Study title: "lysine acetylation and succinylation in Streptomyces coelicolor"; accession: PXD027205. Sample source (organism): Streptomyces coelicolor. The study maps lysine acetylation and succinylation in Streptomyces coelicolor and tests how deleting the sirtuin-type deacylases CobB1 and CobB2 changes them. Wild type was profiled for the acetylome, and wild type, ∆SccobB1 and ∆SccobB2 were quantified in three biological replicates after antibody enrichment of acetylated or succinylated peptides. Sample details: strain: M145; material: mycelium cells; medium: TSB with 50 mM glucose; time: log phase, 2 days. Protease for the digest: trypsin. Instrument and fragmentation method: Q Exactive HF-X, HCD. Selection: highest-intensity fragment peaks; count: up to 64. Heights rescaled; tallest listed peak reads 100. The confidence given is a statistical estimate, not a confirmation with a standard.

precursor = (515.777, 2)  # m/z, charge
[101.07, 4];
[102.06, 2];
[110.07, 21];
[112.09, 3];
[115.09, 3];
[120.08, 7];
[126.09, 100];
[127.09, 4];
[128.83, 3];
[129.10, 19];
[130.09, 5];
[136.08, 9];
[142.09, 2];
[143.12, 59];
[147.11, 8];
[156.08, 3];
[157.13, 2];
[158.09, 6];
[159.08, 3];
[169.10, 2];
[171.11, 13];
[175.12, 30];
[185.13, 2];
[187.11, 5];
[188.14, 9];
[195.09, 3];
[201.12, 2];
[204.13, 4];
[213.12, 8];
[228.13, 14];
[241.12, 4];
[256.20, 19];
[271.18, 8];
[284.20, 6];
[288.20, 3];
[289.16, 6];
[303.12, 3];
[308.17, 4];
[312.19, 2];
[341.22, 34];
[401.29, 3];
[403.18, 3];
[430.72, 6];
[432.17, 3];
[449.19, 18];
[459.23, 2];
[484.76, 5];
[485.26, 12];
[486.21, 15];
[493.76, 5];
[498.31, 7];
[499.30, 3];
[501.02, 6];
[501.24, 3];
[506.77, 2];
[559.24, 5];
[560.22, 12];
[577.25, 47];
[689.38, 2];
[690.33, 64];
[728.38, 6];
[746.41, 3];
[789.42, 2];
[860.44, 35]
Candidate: GIK(ac)IQC(cam)GGR [99%]
Mods: acetylation on K3 and carbamidomethylation on C6; Intensity explained: 65%; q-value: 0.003; Organism: Streptomyces coelicolor; Observed mass: 1029.539 Da
Peak assignments:
- 101.07: Imm-Q
- 112.09: Imm-R-NH3
- 126.09: Imm-K(ac)-NH3
- 143.12: a2
- 158.09: y1-NH3
- 171.11: b2
- 175.12: y1
- 256.20: int(IK(ac)-CO)
- 284.20: int(IK(ac))
- 289.16: y3
- 341.22: b3
- 430.72: y7^2+
- 432.17: y4-NH3
- 449.19: y4
- 506.77: prec-H2O^2+
- 560.22: y5-NH3
- 577.25: y5
- 690.33: y6
- 860.44: y7